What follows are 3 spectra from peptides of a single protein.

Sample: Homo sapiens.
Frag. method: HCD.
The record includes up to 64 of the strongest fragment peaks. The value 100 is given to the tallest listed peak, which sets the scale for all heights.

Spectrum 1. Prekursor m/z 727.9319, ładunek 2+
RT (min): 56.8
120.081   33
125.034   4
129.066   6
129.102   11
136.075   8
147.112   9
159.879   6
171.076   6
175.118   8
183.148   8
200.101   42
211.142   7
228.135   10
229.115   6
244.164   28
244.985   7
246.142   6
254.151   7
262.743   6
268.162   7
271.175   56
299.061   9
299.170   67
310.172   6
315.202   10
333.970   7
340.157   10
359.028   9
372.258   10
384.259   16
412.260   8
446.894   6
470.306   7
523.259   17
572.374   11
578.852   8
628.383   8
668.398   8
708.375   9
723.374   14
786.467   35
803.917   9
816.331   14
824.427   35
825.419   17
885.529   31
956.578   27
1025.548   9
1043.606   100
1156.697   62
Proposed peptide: AGAVISAVVDSIKPK (confident, 99%)
Peaks accounted for: b2 (129.066) | y1-18 (129.102) | y1 (147.112) | b3 (200.101) | internal GAV (228.135) | y2 (244.164) | a4 (271.175) | b4 (299.170) | y3 (372.258) | a5 (384.259) | b5 (412.260) | y5 (572.374) | y11^2 (578.852) | y12^2 (628.383) | y7 (786.467) | y8 (885.529) | y9 (956.578) | y10 (1043.606) | y11 (1156.697)

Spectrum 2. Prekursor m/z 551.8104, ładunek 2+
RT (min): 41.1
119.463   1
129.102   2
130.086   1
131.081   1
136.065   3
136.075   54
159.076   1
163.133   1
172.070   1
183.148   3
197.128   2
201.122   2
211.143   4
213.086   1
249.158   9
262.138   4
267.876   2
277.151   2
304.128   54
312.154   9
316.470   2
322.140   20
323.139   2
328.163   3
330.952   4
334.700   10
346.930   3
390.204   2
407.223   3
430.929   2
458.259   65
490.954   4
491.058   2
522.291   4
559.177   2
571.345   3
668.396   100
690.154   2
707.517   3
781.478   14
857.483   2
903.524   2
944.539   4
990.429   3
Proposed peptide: GTYLPLPVDK (confident, 99%)
Peaks accounted for: y1-18 (129.102) | y1-17 (130.086) | a2 (131.081) | immonium Y (136.075) | b2 (159.076) | internal LP-28 (183.148) | internal PV (197.128) | internal LP (211.143) | internal YL-28 (249.158) | y2 (262.138) | internal YL (277.151) | b3-18 (304.128) | internal PVD (312.154) | b3 (322.140) | y6^2 (334.700) | y4 (458.259) | internal PLPVD (522.291) | y5 (571.345) | y6 (668.396) | y7 (781.478) | y8 (944.539)

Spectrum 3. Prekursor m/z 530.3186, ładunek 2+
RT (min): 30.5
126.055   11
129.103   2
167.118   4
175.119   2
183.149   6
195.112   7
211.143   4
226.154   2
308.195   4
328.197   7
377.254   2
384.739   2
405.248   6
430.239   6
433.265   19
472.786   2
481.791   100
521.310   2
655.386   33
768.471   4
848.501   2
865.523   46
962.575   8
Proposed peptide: PPPLPKPASR (confident, 99%)
Peaks accounted for: a2 (167.118) | y1 (175.119) | internal PL-28 (183.149) | b2 (195.112) | internal PL (211.143) | internal PK (226.154) | internal PPL (308.195) | y6^2 (328.197) | a4 (377.254) | y7^2 (384.739) | b4 (405.248) | y4 (430.239) | y8^2 (433.265) | y9-18^2 (472.786) | y9^2 (481.791) | prec-18^2 (521.310) | y6 (655.386) | y7 (768.471) | y8-17 (848.501) | y8 (865.523) | y9 (962.575)

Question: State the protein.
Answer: Phospholipase A and acyltransferase 5 (PLAAT5, Q96KN8).

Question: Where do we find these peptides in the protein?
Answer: PPPLPKPASR (19-28), GTYLPLPVDK (202-211), AGAVISAVVDSIKPK (261-275).

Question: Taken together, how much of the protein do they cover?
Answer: 35 of its 279 residues (13%).